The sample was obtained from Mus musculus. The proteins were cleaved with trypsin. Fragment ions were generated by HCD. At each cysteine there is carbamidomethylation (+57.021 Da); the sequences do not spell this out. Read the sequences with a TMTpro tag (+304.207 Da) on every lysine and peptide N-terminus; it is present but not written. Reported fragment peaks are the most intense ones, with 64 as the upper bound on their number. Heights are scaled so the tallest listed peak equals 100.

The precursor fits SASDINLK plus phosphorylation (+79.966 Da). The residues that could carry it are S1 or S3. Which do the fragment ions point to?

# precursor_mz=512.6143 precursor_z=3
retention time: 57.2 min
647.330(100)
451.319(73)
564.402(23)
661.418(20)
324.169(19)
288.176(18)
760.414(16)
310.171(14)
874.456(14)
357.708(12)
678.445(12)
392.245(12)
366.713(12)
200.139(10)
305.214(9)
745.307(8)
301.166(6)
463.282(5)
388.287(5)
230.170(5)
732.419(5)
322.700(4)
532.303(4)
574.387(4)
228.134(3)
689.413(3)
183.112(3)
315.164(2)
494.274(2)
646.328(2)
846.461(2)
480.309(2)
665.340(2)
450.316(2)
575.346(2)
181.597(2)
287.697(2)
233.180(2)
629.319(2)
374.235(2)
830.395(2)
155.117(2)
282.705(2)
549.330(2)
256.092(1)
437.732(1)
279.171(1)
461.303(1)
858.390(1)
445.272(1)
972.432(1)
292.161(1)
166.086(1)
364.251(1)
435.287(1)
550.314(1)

ion(s): b1 at 392.245 and b2 at 463.282 | fits: S3 | does not fit: S1. The modification lies on S3, hence SAS(+79.97)DINLK.

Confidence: high
Fragment ions: 200.139 [int(IN-CO)] | 228.134 [int(IN)] | 282.705 [y2++] | 305.214 [tag ion] | 364.251 [a1] | 392.245 [b1] | 435.287 [a2] | 445.272 [b2-H2O] | 451.319 [y1] | 463.282 [b2] | 532.303 [b3-H3PO4] | 564.402 [y2] | 647.330 [b4-H3PO4] | 661.418 [y3-NH3] | 678.445 [y3] | 745.307 [b4] | 760.414 [b5-H3PO4] | 830.395 [a5] | 858.390 [b5] | 874.456 [b6-H3PO4] | 972.432 [b6]